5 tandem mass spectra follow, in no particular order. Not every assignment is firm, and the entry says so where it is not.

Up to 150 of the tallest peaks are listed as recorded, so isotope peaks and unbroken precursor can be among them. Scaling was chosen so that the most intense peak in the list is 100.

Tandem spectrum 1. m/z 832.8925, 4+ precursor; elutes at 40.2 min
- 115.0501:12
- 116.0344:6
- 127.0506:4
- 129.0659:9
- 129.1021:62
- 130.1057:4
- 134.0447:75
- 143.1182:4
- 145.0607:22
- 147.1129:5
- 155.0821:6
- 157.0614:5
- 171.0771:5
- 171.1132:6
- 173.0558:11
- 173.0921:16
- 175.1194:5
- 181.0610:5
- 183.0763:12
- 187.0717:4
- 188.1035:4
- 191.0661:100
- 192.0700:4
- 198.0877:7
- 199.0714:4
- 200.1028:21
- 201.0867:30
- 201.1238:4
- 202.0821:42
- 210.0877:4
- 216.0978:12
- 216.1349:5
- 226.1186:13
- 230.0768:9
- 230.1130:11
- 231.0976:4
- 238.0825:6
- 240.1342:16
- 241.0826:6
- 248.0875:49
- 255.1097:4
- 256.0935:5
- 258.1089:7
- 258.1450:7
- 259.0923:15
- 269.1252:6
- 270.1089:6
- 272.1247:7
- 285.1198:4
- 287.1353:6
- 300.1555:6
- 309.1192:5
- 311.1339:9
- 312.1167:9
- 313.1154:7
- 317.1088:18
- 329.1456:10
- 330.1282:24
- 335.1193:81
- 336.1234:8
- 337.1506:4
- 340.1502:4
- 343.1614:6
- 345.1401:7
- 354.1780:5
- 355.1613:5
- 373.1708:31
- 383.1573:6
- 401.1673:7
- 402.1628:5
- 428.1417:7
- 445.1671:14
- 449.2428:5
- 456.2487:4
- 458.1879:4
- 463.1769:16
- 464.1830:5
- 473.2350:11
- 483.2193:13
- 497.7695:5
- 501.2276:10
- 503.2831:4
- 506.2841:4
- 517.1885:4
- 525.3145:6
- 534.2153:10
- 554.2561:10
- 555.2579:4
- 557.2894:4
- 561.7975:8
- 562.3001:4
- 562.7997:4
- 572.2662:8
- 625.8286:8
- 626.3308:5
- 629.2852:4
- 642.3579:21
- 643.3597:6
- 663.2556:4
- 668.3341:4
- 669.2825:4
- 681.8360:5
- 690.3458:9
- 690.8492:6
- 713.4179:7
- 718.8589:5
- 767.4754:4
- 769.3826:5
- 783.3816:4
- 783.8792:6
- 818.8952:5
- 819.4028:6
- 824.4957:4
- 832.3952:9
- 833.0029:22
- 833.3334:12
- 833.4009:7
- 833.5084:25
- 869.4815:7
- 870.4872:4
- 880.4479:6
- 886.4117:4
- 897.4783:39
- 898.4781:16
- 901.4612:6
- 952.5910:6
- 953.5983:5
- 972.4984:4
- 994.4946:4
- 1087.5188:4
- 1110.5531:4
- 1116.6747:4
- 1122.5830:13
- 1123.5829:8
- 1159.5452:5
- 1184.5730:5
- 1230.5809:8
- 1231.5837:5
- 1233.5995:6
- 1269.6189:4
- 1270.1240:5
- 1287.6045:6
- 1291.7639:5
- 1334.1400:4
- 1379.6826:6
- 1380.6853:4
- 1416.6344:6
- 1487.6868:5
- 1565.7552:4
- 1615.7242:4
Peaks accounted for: 134.04 (y1 +D); 191.07 (y2 +G); 248.09 (y3 +G); 335.12 (y4 +S); 463.18 (y5 +Q); 534.22 (y6 +A); 663.26 (y7 +E); 258.15 (b2 +KE); 373.17 (b3 +D); 642.36 (b5 +LR); 897.48 (b8 +PSA); 449.24 (b8²⁺); 497.77 (b9²⁺ +P); 1122.58 (b10 +Q); 561.80 (b10²⁺); 625.83 (b11²⁺ +Q); 1379.68 (b12 +E); 690.35 (b12²⁺); 718.86 (b13²⁺ +G); 1565.76 (b14 +E); 783.38 (b14²⁺); 818.90 (b15²⁺ +A); 1233.60 (b22²⁺); 116.03 (y1-H2O); 173.06 (y2-H2O); 230.08 (y3-H2O); 317.11 (y4-H2O); 445.17 (y5-H2O); 517.19 (y6-NH3); 240.13 (b2-H2O); 355.16 (b3-H2O); 880.45 (b8-NH3); 681.84 (b12-NH3²⁺); 1110.55 (b20-H2O²⁺); 869.48 (a8); 115.05 (GG internal); 127.05 (SG-H2O internal); 143.12 (VA-CO internal); 145.06 (SG internal); 171.11 (VA internal); 173.09 (EA-CO internal); 183.08 (EA-H2O internal); 187.07 (EG internal); 188.10 (QS-CO internal); 198.09 (QS-H2O internal); 200.10 (AQ internal); 201.09 (EA internal); 202.08 (SGG internal); 216.10 (QS internal); 216.13 (SK internal); 226.12 (PQ internal); 230.11 (QE-CO internal); 231.10 (EE-CO internal); 241.08 (EE-H2O internal); 258.11 (QE internal); 259.09 (EE internal); 269.13 (AQS-H2O internal); 287.14 (AQS internal); 300.16 (EVA internal); 311.13 (EAQ-H2O internal); 312.12 (AEE-H2O internal); 329.15 (EAQ internal); 330.13 (AEE internal); 345.14 (GEAS internal); 354.18 (PQQ internal); 401.17 (AEEA internal); 458.19 (EEAQ internal); 483.22 (PQQE internal); 669.28 (PQQEGE internal); 192.07 (y2 iso1); 336.12 (y4 iso1); 464.18 (y5 iso1); 562.30 (b10²⁺ iso1); 562.80 (b10²⁺ iso2); 626.33 (b11²⁺ iso1); 643.36 (b5 iso1); 690.85 (b12²⁺ iso1); 783.88 (b14²⁺ iso1); 819.40 (b15²⁺ iso1); 870.49 (a8 iso1); 898.48 (b8 iso1); 1123.58 (b10 iso1); 1380.69 (b12 iso1)
Shortlist:
  KEDLRPSAPQQEGEASKEKEEVAEEAQSGGD, probability 99%
Protein: Gamma-synuclein (SNCG, O76070)

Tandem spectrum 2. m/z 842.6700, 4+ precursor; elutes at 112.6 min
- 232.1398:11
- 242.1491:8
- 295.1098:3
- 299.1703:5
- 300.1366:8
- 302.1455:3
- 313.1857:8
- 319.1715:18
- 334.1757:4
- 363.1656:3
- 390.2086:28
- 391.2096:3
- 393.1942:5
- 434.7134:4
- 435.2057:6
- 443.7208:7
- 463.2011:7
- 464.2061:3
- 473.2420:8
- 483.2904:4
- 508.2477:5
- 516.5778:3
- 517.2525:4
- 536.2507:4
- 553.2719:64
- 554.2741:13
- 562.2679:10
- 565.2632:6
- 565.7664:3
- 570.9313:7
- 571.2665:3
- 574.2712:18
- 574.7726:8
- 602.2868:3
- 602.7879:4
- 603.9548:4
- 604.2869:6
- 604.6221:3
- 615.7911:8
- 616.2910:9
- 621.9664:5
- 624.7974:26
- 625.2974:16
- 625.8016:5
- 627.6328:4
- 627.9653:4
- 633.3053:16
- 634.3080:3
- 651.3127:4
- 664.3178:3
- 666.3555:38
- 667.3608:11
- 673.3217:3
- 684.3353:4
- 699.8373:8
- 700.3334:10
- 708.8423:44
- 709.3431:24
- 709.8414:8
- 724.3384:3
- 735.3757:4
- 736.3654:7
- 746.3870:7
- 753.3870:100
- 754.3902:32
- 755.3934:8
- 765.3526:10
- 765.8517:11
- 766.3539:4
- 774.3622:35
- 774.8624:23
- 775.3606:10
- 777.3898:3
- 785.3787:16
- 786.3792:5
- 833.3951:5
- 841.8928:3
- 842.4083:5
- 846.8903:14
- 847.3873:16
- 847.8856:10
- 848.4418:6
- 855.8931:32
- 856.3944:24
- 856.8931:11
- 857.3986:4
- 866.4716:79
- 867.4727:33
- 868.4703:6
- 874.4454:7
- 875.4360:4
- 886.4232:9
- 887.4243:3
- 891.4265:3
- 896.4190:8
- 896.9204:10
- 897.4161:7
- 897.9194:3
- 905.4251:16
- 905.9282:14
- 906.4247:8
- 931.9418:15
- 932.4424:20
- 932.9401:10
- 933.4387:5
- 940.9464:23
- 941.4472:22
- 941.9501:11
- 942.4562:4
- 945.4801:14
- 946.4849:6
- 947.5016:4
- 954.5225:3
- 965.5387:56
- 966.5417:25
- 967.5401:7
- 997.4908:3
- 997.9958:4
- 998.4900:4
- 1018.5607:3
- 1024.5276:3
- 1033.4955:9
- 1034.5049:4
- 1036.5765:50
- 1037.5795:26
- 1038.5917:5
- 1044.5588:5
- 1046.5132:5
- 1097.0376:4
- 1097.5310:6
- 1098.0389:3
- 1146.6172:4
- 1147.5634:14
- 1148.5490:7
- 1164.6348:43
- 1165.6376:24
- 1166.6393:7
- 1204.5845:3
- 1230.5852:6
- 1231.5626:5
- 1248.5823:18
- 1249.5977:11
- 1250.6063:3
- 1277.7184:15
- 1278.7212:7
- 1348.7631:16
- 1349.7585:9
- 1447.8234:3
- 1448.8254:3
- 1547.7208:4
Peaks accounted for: 232.14 (y2 +GR); 319.17 (y3 +S); 390.21 (y4 +A); 553.27 (y5 +Y); 666.36 (y6 +L); 753.39 (y7 +S); 866.47 (y8 +L); 965.54 (y9 +V); 1036.58 (y10 +A); 1164.63 (y11 +Q); 1277.72 (y12 +I); 1348.76 (y13 +A); 1447.82 (y14 +V); 302.15 (y3-NH3); 536.25 (y5-NH3); 735.38 (y7-H2O); 736.37 (y7-NH3); 1018.56 (y10-H2O); 1146.62 (y11-H2O); 242.15 (QI internal); 295.11 (M[Oxidation]F internal); 299.17 (QAV internal); 300.14 (PAM internal); 313.19 (AIQ internal); 334.18 (YVA internal); 363.17 (FNT internal); 463.20 (PAMY internal); 562.27 (PAMYV internal); 633.31 (PAMYVA internal); 391.21 (y4 iso1); 464.21 (PAMY internal iso1); 554.27 (y5 iso1); 634.31 (PAMYVA internal iso1); 667.36 (y6 iso1); 754.39 (y7 iso1); 755.39 (y7 iso2); 867.47 (y8 iso1); 868.47 (y8 iso2); 966.54 (y9 iso1); 967.54 (y9 iso2); 1037.58 (y10 iso1); 1038.59 (y10 iso2); 1165.64 (y11 iso1); 1166.64 (y11 iso2); 1278.72 (y12 iso1); 1349.76 (y13 iso1); 1448.83 (y14 iso1)
Shortlist:
  KMTQIM[Oxidation]FEAFNTPAMYVAIQAVLSLYASGR, probability 55%
  KM[Oxidation]TQIMFEAFNTPAMYVAIQAVLSLYASGR, probability 30%
  KMTQIMFEAFNTPAM[Oxidation]YVAIQAVLSLYASGR, probability 5%
The fragments leave the site open.
Protein: Beta-actin-like protein 2 (ACTBL2, Q562R1)

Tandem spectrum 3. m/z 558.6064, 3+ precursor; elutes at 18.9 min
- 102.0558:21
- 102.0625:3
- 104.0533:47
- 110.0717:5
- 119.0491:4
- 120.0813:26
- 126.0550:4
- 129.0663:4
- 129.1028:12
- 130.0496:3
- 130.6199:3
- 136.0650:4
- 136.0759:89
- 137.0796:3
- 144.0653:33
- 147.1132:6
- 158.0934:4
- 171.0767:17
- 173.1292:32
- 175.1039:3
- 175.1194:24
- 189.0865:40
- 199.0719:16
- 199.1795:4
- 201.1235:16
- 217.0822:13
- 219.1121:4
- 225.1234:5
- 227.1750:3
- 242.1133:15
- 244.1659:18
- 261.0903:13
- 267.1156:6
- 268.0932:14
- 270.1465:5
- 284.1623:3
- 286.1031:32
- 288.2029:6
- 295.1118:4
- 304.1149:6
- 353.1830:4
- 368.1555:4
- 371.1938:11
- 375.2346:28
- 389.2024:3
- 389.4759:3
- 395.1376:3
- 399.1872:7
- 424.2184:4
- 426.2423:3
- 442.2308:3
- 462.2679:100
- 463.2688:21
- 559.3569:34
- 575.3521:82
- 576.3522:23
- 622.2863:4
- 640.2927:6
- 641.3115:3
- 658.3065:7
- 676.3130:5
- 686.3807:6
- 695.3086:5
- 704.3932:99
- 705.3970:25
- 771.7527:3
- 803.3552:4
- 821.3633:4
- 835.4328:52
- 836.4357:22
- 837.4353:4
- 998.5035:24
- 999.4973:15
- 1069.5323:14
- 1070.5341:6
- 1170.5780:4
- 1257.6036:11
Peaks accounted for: 175.12 (y1 +R); 288.20 (y2 +L); 375.23 (y3 +S); 462.27 (y4 +S); 575.35 (y5 +L); 704.39 (y6 +E); 835.43 (y7 +M); 998.50 (y8 +Y); 1069.53 (y9 +A); 1170.58 (y10 +T); 1257.60 (y11 +S); 676.31 (b6); 158.09 (y1-NH3); 686.38 (y6-H2O); 399.19 (b3-H2O); 658.31 (b6-H2O); 821.36 (b7-H2O); 389.20 (a3); 171.08 (ST-H2O internal); 173.13 (LS-CO internal); 189.09 (ST internal); 201.12 (LS internal); 261.09 (ME internal); 267.12 (YM-CO internal); 295.11 (YM internal); 102.06 (immonium E); 104.05 (immonium M); 136.08 (immonium Y); 137.08 (immonium Y iso1); 463.27 (y4 iso1); 576.35 (y5 iso1); 705.40 (y6 iso1); 836.44 (y7 iso1); 837.44 (y7 iso2); 1070.53 (y9 iso1)
Shortlist:
  [Acetyl]-RSMSTAYMELSSLR, probability 99%
Protein: Immunoglobulin heavy variable 1-45 (IGHV1-45, A0A0A0MS14)

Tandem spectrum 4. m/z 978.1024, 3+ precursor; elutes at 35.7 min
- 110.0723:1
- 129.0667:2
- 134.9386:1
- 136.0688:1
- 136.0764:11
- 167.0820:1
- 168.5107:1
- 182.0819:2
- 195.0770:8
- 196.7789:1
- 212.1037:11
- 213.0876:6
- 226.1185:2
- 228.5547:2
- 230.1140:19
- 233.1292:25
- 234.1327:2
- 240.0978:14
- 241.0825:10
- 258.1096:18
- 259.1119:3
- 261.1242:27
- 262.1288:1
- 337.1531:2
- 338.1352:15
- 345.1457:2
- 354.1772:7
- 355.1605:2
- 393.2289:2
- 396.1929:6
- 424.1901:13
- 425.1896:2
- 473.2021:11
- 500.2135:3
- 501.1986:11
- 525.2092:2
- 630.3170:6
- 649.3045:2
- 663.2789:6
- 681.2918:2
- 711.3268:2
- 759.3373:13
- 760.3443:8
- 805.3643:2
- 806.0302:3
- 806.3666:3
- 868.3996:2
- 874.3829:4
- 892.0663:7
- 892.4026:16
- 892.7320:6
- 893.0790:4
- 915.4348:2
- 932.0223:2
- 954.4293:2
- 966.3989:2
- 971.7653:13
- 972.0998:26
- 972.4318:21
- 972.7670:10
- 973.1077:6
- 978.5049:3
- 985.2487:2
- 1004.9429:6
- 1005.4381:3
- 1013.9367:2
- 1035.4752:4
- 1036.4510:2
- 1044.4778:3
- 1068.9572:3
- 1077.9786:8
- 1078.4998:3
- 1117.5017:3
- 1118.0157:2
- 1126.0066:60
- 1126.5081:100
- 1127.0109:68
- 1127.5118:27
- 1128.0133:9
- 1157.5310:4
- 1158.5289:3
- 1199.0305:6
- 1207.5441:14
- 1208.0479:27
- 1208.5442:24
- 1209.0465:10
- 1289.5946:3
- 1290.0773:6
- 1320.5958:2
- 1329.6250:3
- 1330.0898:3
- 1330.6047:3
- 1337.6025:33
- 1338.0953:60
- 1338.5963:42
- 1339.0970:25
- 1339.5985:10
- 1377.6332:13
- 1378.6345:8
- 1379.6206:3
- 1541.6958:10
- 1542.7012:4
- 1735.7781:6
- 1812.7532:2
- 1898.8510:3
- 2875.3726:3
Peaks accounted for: 182.08 (y1 +Y); 345.15 (y2 +Y); 759.34 (y6); 915.43 (y7 +R); 1157.53 (y9 +NQ); 1320.60 (y10 +Y); 1377.63 (y11 +G); 1126.01 (y18²⁺); 1207.54 (y19²⁺ +Y); 1337.60 (y21²⁺ +PY); 892.07 (y21³⁺); 258.11 (b2 +QE); 355.16 (b3 +P); 681.29 (b5 +YY); 1004.94 (y16-NH3²⁺); 1068.96 (y17-NH3²⁺); 1117.50 (y18-NH3²⁺); 1199.03 (y19-NH3²⁺); 240.10 (b2-H2O); 241.08 (b2-NH3); 337.15 (b3-H2O); 338.14 (b3-NH3); 500.21 (b4-H2O); 501.20 (b4-NH3); 663.28 (b5-H2O); 1077.98 (b17-H2O²⁺); 1126.51 (b18-H2O²⁺); 230.11 (a2); 971.77 (prec-H2O³⁺); 972.10 (prec-NH3³⁺); 226.12 (PQ internal); 233.13 (PY-CO internal); 261.12 (PY internal); 354.18 (PQQ internal); 424.19 (PYY internal); 649.30 (PYYPQ internal); 711.33 (PQQYGH internal); 110.07 (immonium H); 136.08 (immonium Y); 234.13 (PY-CO internal iso1); 259.11 (b2 iso1); 262.13 (PY internal iso1); 425.19 (PYY internal iso1); 760.34 (y6 iso1); 892.40 (y21³⁺ iso1); 892.73 (y21³⁺ iso2); 972.43 (prec-NH3³⁺ iso1); 972.77 (prec-NH3³⁺ iso2); 973.11 (prec-NH3³⁺ iso3); 1005.44 (y16-NH3²⁺ iso1); 1127.01 (b18-H2O²⁺ iso1); 1127.51 (b18-H2O²⁺ iso2); 1128.01 (b18-H2O²⁺ iso3); 1158.53 (y9 iso1); 1208.05 (y19²⁺ iso1); 1208.54 (y19²⁺ iso2); 1209.05 (y19²⁺ iso3); 1338.10 (y21²⁺ iso1); 1338.60 (y21²⁺ iso2); 1339.10 (y21²⁺ iso3); 1378.63 (y11 iso1)
Shortlist:
  QEPYYPQQYGHYGYNQRPPYGYY at M+1, probability 85%

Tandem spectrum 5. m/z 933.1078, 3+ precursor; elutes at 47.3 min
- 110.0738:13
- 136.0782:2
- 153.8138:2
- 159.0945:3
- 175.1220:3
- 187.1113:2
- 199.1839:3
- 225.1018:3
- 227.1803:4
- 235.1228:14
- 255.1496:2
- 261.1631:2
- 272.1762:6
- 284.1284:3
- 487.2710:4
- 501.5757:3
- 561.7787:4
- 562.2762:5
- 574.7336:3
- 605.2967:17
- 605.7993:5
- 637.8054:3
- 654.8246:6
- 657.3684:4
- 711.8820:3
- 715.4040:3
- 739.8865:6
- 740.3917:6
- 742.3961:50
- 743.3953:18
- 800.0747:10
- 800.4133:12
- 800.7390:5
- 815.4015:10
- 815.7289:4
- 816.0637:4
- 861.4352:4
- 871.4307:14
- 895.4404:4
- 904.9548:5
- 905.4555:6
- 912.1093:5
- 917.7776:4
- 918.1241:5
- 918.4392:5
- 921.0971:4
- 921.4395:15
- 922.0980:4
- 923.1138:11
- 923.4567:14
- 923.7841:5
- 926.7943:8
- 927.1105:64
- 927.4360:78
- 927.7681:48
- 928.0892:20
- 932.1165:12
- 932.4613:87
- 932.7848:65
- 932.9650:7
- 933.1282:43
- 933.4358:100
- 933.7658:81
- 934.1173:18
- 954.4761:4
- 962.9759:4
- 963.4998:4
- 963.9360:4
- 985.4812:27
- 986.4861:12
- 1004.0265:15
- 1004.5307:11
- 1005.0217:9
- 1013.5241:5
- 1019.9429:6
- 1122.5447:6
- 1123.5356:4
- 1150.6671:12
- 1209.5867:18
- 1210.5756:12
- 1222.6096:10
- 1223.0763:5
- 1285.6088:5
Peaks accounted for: 175.12 (y1 +R); 272.18 (y2 +P); 487.27 (y5 +AGS); 742.40 (y8 +PGT); 871.43 (y9 +E); 985.48 (y10 +N); 1122.54 (y11 +H); 561.78 (y11²⁺); 1209.59 (y12 +S); 605.30 (y12²⁺); 654.82 (y13²⁺ +V); 739.89 (y15²⁺ +GL); 861.44 (y17²⁺ +GW); 904.95 (y18²⁺ +S); 954.48 (y19²⁺ +V); 1004.03 (y20²⁺ +V); 255.15 (y2-NH3); 927.11 (prec-H2O³⁺); 933.13 (prec³⁺); 187.11 (VS internal); 225.10 (SH internal); 235.12 (HP internal); 284.13 (PGE internal); 110.07 (immonium H); 159.09 (immonium W); 562.28 (y11²⁺ iso1); 605.80 (y12²⁺ iso1); 740.39 (y15²⁺ iso1); 743.40 (y8 iso1); 905.46 (y18²⁺ iso1); 986.49 (y10 iso1); 1004.53 (y20²⁺ iso1)
Shortlist:
  [Acetyl]-PHPGEAC[Carbamidomethyl]VVSGWGLVSHNEPGTAGSPR, probability 90%
Protein: Kallikrein-15 (KLK15, Q9H2R5)

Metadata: The sample was obtained from Homo sapiens. Fragmented using HCD.